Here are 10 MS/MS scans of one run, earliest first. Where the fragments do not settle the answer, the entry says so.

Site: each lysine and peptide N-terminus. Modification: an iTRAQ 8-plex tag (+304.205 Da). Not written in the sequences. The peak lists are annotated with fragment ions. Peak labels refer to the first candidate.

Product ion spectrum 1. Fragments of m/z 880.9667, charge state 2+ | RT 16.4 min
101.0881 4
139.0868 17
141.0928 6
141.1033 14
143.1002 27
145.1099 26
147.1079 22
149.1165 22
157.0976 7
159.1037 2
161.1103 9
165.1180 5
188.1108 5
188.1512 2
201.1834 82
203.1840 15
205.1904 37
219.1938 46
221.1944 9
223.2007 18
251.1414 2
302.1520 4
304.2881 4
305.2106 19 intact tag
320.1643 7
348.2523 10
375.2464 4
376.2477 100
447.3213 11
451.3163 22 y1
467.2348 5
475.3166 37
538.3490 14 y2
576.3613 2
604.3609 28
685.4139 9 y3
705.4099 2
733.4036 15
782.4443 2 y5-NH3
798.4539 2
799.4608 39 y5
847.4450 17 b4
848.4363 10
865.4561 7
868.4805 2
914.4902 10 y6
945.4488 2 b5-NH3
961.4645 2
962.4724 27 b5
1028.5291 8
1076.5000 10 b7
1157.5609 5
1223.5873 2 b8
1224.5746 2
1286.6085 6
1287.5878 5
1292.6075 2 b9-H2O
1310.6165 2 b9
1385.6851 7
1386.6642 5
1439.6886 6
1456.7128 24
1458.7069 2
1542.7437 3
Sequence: FTM[Oxidation]FN[Deamidated]GGFSK [60%]

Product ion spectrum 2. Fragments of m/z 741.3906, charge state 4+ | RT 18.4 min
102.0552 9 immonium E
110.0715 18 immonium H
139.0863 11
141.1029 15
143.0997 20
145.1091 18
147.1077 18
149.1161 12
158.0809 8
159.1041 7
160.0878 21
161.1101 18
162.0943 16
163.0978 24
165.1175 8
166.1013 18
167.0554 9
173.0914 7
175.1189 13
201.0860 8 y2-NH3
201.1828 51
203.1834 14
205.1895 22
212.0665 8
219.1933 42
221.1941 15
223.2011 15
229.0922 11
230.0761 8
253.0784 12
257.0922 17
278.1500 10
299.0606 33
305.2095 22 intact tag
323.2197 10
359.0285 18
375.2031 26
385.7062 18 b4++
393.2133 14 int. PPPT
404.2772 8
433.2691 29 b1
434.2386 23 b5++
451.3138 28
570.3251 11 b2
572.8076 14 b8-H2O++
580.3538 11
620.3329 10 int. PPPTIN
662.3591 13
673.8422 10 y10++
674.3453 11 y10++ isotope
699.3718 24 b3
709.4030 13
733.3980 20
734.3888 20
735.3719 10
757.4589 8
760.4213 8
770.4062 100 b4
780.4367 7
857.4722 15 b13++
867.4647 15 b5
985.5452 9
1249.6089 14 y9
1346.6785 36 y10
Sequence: QHEAPPPTINNLPPDKN[Deamidated]GTNQA [65%]; alternatively QHEAPPPTINNLPPDKNGTN[Deamidated]QA [10%]; alternatively QHEAPPPTINNLPPDKNGTNQ[Deamidated]A [5%]

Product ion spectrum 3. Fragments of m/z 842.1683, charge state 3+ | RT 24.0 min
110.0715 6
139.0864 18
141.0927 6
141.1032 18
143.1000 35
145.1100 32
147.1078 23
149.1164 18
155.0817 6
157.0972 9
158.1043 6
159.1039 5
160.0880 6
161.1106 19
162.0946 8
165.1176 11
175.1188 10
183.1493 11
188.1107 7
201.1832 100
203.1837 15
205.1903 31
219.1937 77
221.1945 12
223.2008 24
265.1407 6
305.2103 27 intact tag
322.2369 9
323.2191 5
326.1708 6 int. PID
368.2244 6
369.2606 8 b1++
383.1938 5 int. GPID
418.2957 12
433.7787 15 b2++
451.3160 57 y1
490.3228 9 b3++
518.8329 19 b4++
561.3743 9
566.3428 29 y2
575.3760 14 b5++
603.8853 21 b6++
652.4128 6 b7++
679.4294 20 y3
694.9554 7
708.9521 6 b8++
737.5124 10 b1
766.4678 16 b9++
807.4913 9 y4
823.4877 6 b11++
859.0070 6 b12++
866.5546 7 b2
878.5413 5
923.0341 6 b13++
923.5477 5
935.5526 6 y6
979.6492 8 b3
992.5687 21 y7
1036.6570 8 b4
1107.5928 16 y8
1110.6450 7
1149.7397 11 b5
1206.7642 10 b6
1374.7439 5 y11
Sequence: KELGLGPIDGGAQIDK selected as M+1 [99%]
Molecular formula: C91[13C]21H191N28[15N]3O33

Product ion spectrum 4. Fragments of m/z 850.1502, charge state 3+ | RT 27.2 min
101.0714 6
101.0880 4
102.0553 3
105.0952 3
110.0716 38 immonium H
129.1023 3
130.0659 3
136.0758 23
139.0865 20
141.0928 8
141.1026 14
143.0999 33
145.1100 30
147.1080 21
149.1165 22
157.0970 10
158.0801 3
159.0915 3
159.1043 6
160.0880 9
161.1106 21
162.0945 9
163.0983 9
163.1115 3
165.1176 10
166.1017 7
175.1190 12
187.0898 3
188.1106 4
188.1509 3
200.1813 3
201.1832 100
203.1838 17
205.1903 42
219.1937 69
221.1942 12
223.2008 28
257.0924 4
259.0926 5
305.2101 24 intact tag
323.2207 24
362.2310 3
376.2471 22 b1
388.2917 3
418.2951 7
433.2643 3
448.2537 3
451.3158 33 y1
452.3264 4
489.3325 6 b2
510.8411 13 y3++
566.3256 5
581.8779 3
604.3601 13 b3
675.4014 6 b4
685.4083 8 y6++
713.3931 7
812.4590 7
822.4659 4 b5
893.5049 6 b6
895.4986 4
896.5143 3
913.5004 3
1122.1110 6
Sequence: ALDAFAVADSFDHKK selected as M+1 [99%]
Molecular formula: C95[13C]21H183N28[15N]3O32

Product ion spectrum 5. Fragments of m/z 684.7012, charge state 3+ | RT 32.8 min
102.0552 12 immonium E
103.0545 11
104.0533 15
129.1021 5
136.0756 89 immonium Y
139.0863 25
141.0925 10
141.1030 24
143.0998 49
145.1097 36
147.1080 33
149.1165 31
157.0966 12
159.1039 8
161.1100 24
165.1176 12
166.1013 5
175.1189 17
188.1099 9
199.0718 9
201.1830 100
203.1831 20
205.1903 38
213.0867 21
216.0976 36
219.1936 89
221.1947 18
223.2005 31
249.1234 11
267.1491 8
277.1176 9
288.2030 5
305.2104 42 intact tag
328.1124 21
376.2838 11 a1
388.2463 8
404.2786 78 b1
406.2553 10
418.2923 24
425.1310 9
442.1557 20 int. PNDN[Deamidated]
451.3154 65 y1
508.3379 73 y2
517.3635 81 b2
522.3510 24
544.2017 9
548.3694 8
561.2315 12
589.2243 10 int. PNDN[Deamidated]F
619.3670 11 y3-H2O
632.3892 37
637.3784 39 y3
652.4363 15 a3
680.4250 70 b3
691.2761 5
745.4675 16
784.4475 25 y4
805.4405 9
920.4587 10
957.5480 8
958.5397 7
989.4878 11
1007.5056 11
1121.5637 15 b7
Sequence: VLYPNDN[Deamidated]FFEGK [70%]; alternatively VLYPN[Deamidated]DNFFEGK [25%]

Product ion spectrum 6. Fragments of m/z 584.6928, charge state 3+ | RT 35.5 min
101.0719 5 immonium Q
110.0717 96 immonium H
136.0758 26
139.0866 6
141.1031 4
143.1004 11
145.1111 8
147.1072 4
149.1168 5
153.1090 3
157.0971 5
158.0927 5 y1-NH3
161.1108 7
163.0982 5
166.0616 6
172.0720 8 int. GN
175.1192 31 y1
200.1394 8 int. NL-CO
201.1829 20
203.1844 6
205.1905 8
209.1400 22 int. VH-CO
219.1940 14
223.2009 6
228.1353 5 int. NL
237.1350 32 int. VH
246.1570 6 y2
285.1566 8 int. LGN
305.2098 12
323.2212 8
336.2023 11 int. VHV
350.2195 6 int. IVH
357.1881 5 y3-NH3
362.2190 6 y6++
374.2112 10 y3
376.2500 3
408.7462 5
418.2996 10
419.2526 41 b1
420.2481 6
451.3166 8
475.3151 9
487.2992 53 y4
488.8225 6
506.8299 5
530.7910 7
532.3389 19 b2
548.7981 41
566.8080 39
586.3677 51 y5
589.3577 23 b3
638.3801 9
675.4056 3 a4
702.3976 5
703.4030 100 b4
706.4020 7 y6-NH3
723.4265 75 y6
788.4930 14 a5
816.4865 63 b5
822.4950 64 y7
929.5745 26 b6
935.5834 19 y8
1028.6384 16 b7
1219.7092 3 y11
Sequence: NLGNLIVHVLQAR selected as M+1 [99%]
Molecular formula: C71[13C]7H135N24[15N]O20

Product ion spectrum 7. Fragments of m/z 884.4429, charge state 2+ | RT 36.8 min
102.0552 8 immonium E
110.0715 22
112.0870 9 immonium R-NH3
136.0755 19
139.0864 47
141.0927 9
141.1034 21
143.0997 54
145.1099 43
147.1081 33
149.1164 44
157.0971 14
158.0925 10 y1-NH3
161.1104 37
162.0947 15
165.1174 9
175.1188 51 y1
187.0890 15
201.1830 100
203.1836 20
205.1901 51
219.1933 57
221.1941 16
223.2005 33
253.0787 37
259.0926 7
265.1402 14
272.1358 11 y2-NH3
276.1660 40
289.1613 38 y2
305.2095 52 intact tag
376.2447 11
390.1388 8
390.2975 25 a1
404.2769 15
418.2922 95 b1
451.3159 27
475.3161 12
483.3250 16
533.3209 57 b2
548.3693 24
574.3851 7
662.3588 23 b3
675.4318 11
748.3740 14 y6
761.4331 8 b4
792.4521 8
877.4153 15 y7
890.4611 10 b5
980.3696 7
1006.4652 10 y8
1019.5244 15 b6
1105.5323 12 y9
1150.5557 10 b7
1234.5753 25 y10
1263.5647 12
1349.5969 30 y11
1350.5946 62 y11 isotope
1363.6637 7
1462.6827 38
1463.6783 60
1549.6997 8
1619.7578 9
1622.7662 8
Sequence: IDEVEEMLTNNR selected as M+1 [99%]
Molecular formula: C66[13C]7H123N20[15N]O27S

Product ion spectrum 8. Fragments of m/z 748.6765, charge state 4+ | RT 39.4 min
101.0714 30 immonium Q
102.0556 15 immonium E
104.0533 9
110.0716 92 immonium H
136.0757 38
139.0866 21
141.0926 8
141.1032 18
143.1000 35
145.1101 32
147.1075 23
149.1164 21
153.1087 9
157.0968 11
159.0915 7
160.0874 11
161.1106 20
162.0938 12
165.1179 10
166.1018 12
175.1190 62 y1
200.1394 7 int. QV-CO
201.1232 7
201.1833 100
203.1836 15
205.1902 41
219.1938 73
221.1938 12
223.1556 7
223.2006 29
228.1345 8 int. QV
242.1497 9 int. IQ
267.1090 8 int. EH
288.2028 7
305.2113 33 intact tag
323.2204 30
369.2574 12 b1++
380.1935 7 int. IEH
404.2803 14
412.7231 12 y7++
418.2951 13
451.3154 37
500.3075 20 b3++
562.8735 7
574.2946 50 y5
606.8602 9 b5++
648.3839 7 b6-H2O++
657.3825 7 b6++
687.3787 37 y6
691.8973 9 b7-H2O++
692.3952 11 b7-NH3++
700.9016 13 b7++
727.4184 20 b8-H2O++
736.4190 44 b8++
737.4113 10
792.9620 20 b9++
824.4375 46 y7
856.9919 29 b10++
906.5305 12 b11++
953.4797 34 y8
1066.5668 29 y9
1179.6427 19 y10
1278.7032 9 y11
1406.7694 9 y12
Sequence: KFDVNTSAIQVLIEHIGNLDR selected as M+1 [99%]
Molecular formula: C119[13C]14H220N36[15N]2O39

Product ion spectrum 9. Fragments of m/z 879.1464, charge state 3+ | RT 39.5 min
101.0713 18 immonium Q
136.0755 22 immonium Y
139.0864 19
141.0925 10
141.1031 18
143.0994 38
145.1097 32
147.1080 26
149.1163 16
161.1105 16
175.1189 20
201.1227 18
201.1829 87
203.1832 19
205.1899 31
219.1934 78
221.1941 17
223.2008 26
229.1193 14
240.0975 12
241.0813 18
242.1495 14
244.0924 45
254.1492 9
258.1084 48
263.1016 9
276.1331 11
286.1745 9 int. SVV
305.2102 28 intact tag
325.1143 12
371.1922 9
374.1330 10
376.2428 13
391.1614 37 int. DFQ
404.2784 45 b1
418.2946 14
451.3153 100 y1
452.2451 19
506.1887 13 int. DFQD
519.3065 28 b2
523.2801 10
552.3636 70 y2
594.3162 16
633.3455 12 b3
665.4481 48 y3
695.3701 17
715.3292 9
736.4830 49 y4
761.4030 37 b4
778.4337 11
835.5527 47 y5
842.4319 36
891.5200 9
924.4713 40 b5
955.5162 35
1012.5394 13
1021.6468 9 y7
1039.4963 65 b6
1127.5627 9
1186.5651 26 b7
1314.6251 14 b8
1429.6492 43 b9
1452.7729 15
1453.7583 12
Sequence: VDNQYDFQDIASVVALTK selected as M+1 [99%]
Molecular formula: C104[13C]14H188N28[15N]2O37

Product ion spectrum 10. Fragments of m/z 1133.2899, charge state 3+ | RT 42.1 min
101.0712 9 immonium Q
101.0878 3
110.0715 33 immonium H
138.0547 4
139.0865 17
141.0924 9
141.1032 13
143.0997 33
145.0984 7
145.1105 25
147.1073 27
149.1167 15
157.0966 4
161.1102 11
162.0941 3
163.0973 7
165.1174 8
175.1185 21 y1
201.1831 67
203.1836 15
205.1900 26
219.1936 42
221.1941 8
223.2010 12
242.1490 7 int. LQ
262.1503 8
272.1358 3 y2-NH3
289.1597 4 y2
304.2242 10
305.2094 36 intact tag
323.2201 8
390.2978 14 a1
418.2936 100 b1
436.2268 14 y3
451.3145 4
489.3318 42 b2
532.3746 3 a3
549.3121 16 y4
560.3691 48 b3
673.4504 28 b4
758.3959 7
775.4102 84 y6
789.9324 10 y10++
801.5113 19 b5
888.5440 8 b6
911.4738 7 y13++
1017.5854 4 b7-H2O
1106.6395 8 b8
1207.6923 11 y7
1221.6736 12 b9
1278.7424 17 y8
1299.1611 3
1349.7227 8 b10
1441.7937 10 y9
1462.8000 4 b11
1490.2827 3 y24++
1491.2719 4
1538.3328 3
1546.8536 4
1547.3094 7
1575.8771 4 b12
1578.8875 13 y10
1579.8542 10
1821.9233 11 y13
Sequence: IAALQSFADQLIGADHYAKPEIFNR selected as M+1 [99%]
Molecular formula: C141[13C]14H242N40[15N]2O43

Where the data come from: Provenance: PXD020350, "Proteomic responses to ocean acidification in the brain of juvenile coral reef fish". The sample derives from Acanthochromis polyacanthus. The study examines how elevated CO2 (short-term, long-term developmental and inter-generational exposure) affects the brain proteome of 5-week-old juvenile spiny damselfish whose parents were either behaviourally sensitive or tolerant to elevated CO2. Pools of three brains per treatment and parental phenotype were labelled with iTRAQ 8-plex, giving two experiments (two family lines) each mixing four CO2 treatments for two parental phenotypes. The proteins were cleaved with trypsin. Mass spectrometer: Q Exactive HF.